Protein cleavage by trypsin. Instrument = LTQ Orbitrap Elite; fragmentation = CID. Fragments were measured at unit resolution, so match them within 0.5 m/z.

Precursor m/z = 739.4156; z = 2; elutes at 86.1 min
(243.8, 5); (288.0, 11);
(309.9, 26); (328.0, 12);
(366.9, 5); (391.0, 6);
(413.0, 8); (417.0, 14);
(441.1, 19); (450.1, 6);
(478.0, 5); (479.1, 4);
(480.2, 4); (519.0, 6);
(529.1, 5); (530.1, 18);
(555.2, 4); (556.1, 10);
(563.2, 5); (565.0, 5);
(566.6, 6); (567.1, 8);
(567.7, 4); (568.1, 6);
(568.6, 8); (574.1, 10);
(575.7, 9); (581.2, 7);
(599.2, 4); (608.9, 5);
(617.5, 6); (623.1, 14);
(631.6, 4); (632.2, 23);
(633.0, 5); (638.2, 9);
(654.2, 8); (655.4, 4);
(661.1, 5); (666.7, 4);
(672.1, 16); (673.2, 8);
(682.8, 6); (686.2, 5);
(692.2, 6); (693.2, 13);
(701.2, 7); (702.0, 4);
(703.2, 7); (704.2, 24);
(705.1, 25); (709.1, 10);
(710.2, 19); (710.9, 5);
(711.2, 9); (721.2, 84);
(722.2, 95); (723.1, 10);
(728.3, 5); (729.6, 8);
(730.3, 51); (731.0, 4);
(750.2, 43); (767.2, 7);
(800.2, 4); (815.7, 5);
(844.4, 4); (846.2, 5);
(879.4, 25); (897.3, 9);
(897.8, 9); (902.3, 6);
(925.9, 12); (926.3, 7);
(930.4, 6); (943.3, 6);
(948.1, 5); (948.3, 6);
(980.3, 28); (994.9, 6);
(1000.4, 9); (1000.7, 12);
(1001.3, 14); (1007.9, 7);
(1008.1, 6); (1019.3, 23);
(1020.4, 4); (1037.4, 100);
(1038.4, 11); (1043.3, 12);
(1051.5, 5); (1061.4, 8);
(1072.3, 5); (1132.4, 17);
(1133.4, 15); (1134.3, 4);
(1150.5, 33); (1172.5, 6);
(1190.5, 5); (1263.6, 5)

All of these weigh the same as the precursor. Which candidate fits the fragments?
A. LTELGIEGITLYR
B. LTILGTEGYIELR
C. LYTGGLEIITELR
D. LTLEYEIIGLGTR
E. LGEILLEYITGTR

B - LTILGTEGYIELR.

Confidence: 99%
Peak identities: 288.0 [y2] | 309.9 [b3-H2O] | 328.0 [b3] | 417.0 [y3] | 441.1 [b4] | 530.1 [y4] | 575.7 [y10++] | 581.2 [b6-H2O] | 599.2 [b6] | 632.2 [y11++] | 693.2 [y5] | 710.2 [b7-H2O] | 728.3 [b7] | 730.3 [precursor-H2O++] | 750.2 [y6] | 767.2 [b8-H2O] | 879.4 [y7] | 930.4 [b9-H2O] | 948.3 [b9] | 980.3 [y8] | 1019.3 [y9-H2O] | 1020.4 [y9-H2O 13C] | 1037.4 [y9] | 1038.4 [y9 13C] | 1043.3 [b10-H2O] | 1061.4 [b10] | 1132.4 [y10-H2O] | 1150.5 [y10] | 1172.5 [b11-H2O] | 1190.5 [b11] | 1263.6 [y11]